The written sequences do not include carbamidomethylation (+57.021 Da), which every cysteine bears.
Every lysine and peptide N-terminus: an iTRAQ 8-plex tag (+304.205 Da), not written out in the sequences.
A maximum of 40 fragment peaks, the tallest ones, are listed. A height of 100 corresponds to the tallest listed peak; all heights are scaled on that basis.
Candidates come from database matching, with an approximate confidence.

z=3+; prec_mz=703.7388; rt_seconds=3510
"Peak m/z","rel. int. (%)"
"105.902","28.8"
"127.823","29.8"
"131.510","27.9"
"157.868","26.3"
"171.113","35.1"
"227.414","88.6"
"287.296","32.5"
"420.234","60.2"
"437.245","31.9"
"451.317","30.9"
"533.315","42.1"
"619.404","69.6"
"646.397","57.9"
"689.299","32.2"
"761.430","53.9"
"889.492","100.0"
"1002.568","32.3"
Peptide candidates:
  DLLDQILM(ox)LDPAK (99%)
Modifications: oxidation on M8
Calculated mass: 2108.2013 Da
Precursor error: -3.2 ppm
Explained intensity: 57%
Cleavages seen: 8 of 12
Neutral mass: 2108.195 Da
Residues whose order the peaks leave open: L7-D10, P11-A12
Assignments:
420.234,b1
451.317,y1
533.315,b2
619.404,y3
646.397,b3
761.430,b4
889.492,b5
1002.568,b6

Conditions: organism=Capra hircus. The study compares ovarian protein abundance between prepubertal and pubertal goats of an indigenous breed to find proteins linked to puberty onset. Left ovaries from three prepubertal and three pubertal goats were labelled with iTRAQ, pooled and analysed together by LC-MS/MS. Sample conditions: strain: Anhui white goat; material: ovary; itraq mix: prepubertal and pubertal ovaries. The peptides result from digestion with trypsin. Note that the instrument was Q Exactive HF.